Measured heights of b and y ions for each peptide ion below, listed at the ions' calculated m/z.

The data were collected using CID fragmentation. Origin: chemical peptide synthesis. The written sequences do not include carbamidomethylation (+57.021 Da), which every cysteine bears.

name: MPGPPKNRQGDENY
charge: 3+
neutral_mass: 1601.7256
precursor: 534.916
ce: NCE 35
m_z: [736.350, 711.333, 687.823, 659.313, 654.312, 610.786, 597.215, 589.790, 480.228, 439.737, 425.167, 296.124, 229.101, 182.081]
RelativeIntensity: [71, 100, 24, 5, 13, 1, 6, 5, 6, 1, 1, 2, 2, 5]
label: ["y13²⁺", "b13²⁺", "y12²⁺", "y11²⁺", "b12²⁺", "y10²⁺", "y5", "b11²⁺", "b5", "b8²⁺", "y3", "y2", "b2", "y1"]

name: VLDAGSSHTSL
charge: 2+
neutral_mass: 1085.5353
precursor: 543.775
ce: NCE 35
m_z: [987.474, 955.448, 874.390, 868.416, 767.368, 759.363, 688.326, 631.305, 494.241, 478.228, 457.241, 456.245, 437.699, 434.712, 399.224, 344.667, 328.187, 320.182, 272.640, 219.134, 213.160]
RelativeIntensity: [5, 14, 100, 8, 7, 26, 41, 23, 11, 79, 7, 19, 6, 3, 20, 2, 26, 3, 1, 4, 26]
label: ["y10", "b10", "y9", "b9", "b8", "y8", "y7", "y6", "y10²⁺", "b10²⁺", "y4", "b5", "y9²⁺", "b9²⁺", "b4", "y7²⁺", "b3", "y3", "y5²⁺", "y2", "b2"]

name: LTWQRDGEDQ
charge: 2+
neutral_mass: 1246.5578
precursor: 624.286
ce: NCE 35
m_z: [1134.481, 1101.496, 1033.433, 986.469, 857.426, 847.354, 800.405, 719.295, 685.378, 567.744, 563.194, 551.252, 529.277, 517.220, 493.738, 448.167, 429.217, 424.181, 401.218, 391.146, 360.151, 343.193, 262.103, 215.139]
RelativeIntensity: [5, 47, 40, 44, 12, 31, 21, 64, 32, 21, 36, 35, 13, 100, 8, 7, 3, 5, 4, 3, 1, 1, 19, 7]
label: ["y9", "b9", "y8", "b8", "b7", "y7", "b6", "y6", "b5", "y9²⁺", "y5", "b9²⁺", "b4", "y8²⁺", "b8²⁺", "y4", "b7²⁺", "y7²⁺", "b3", "y3", "y6²⁺", "b5²⁺", "y2", "b2"]

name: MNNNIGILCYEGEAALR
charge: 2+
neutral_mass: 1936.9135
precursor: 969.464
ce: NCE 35
m_z: [1763.809, 1650.725, 1579.688, 1578.794, 1508.651, 1464.752, 1379.608, 1351.667, 1322.587, 1294.646, 1193.544, 1181.562, 1068.478, 1030.481, 908.447, 903.944, 870.450, 846.922, 789.901, 757.366, 745.384, 732.879, 644.282, 616.341, 587.261, 559.320, 474.177, 430.277, 360.134, 359.240, 288.203]
RelativeIntensity: [4, 2, 7, 3, 3, 10, 1, 100, 6, 14, 3, 92, 59, 3, 22, 1, 7, 9, 2, 9, 14, 1, 2, 20, 20, 7, 6, 7, 2, 4, 1]
label: ["b16", "b15", "b14", "y14", "b13", "y13", "b12", "y12", "b11", "y11", "b10", "y10", "y9", "b9", "y8", "y16²⁺", "b8", "y15²⁺", "y14²⁺", "b7", "y7", "y13²⁺", "b6", "y6", "b5", "y5", "b4", "y4", "b3", "y3", "y2"]

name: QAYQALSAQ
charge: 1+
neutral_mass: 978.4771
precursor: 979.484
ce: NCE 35
m_z: [851.426, 833.415, 780.389, 762.378, 675.346, 617.325, 562.262, 491.225, 489.267, 418.230, 363.166]
RelativeIntensity: [1, 100, 20, 34, 42, 11, 9, 5, 6, 3, 8]
label: ["y8", "b8", "y7", "b7", "b6", "y6", "b5", "b4", "y5", "y4", "b3"]

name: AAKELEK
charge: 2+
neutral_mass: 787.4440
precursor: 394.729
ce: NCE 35
m_z: [717.414, 646.377, 642.346, 518.282, 513.303, 400.219, 389.239, 359.211, 323.692, 321.676, 276.155, 271.176, 259.645, 257.155, 200.613, 147.113, 143.081]
RelativeIntensity: [12, 89, 48, 61, 14, 12, 16, 100, 100, 3, 9, 5, 2, 1, 5, 37, 17]
label: ["y6", "y5", "b6", "y4", "b5", "b4", "y3", "y6²⁺", "y5²⁺", "b6²⁺", "y2", "b3", "y4²⁺", "b5²⁺", "b4²⁺", "y1", "b2"]

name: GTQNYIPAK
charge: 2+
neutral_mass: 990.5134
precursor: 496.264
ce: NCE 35
m_z: [845.415, 833.452, 774.378, 705.393, 677.325, 591.350, 564.241, 428.287, 417.229, 401.178, 315.203, 287.135, 218.150, 159.076, 147.113]
RelativeIntensity: [4, 6, 2, 20, 48, 8, 15, 21, 35, 4, 100, 2, 2, 2, 1]
label: ["b8", "y7", "b7", "y6", "b6", "y5", "b5", "y4", "y7²⁺", "b4", "y3", "b3", "y2", "b2", "y1"]

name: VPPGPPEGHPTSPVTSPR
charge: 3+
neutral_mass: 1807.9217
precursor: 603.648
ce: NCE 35
m_z: [941.505, 855.434, 806.908, 758.381, 729.870, 674.351, 577.285, 568.296, 533.769, 471.256, 197.128]
RelativeIntensity: [1, 1, 100, 3, 2, 1, 1, 4, 1, 3, 3]
label: ["y9", "y17²⁺", "y16²⁺", "y15²⁺", "y14²⁺", "b7", "b12²⁺", "y11²⁺", "b11²⁺", "y9²⁺", "b2"]

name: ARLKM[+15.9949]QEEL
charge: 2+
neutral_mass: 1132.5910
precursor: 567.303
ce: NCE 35
m_z: [906.460, 873.461, 744.419, 665.281, 616.360, 518.246, 501.755, 469.325, 437.234, 397.192, 372.713, 341.230, 228.146]
RelativeIntensity: [11, 21, 16, 11, 16, 5, 100, 84, 37, 16, 16, 21, 16]
label: ["y7", "b7", "b6", "y5", "b5", "y4", "b8²⁺", "b4", "b7²⁺", "y6²⁺", "b6²⁺", "b3", "b2"]

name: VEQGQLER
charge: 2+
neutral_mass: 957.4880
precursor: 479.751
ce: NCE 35
m_z: [784.384, 730.384, 655.341, 602.326, 545.304, 542.257, 430.217, 417.246, 414.198, 365.696, 357.177, 304.162, 229.118, 175.119]
RelativeIntensity: [82, 100, 9, 64, 18, 9, 9, 23, 9, 77, 45, 18, 50, 77]
label: ["b7", "y6", "b6", "y5", "y4", "b5", "y7²⁺", "y3", "b4", "y6²⁺", "b3", "y2", "b2", "y1"]

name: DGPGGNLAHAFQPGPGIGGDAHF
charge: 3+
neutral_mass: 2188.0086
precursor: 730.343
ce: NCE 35
m_z: [1319.613, 1165.538, 1037.480, 1024.485, 1012.472, 1008.987, 960.461, 943.943, 931.950, 927.432, 908.424, 903.440, 890.411, 870.410, 846.418, 822.400, 819.374, 793.889, 789.876, 773.358, 754.357, 737.347, 716.336, 708.836, 685.828, 682.315, 660.310, 631.799, 611.278, 603.252, 583.273, 576.775, 546.231, 519.244, 512.746, 464.220, 435.709, 374.182, 327.130, 303.145]
RelativeIntensity: [4, 57, 11, 71, 5, 2, 12, 2, 13, 8, 7, 5, 3, 24, 5, 6, 2, 27, 7, 4, 10, 2, 12, 5, 7, 1, 17, 5, 2, 30, 45, 8, 5, 5, 100, 2, 19, 7, 2, 2]
label: ["b14", "b12", "b11", "y11", "b22²⁺", "y21²⁺", "y20²⁺", "b21²⁺", "y19²⁺", "y10", "b20²⁺", "y18²⁺", "b10", "y9", "y17²⁺", "b18²⁺", "b9", "b17²⁺", "y16²⁺", "y8", "y15²⁺", "b16²⁺", "y7", "b15²⁺", "y14²⁺", "b8", "b14²⁺", "b13²⁺", "b7", "y6", "b12²⁺", "y12²⁺", "y5", "b11²⁺", "y11²⁺", "y10²⁺", "y9²⁺", "y3", "b4", "y2"]